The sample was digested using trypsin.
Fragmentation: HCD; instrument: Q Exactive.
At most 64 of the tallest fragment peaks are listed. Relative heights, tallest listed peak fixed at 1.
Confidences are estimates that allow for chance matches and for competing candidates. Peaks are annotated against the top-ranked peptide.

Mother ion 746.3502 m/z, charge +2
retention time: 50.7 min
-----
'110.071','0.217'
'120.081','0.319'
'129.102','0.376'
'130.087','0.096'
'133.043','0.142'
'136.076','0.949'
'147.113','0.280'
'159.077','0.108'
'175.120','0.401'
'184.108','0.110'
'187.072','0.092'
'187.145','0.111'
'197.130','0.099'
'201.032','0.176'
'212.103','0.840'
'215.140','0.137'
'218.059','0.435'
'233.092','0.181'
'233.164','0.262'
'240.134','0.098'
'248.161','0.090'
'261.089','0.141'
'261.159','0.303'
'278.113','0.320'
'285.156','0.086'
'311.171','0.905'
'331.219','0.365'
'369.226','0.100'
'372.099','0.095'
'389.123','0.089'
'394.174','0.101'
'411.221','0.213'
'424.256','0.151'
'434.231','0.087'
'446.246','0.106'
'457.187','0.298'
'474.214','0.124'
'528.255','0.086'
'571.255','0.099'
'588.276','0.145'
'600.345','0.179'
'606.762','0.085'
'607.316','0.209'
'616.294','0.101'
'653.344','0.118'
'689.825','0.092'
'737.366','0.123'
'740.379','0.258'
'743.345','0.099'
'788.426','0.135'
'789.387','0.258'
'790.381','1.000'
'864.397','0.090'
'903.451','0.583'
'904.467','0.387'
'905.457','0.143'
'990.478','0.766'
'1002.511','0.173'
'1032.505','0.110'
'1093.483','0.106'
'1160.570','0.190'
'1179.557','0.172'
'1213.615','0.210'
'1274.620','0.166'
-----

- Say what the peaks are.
  y1 +K at 147.113, y2 +T at 248.161, y3 +Y at 411.221, y5 +LE at 653.344, y6 +S at 740.379, y7 +Y at 903.451, y8 +S at 990.478, y10 +GL at 1160.570, y11 +N at 1274.620, b2 +GC(+57.02) at 218.059, b4 +NG at 389.123, y1-18 at 129.102, y1-17 at 130.087, b4-17 at 372.099, internal-NGL at 285.156, imm. C(cam) at 133.043, imm. Y at 136.076

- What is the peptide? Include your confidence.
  {"GC(+57.02)NGLSYSLEYTK": 0.99}

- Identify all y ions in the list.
  y1, y2, y3, y5, y6, y7, y8, y10 and y11.